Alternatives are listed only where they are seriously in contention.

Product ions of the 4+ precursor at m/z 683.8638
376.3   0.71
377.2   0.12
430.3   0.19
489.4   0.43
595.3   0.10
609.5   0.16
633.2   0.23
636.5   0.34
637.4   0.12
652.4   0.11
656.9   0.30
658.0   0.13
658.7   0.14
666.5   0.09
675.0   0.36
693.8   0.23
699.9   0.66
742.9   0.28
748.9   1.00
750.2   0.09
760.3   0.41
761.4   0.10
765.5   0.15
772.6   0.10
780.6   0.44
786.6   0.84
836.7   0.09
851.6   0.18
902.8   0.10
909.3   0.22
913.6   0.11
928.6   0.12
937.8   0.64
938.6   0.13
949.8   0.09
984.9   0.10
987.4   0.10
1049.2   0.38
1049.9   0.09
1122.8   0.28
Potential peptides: unknown
Neutral mass: 2731.426 Da

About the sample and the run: The sample was taken from Homo sapiens. Sample conditions: fraction: 5. The digest was prepared with trypsin. Instrument and fragmentation method: Orbitrap Fusion Lumos, CID. Fragment tolerance: 0.5 m/z.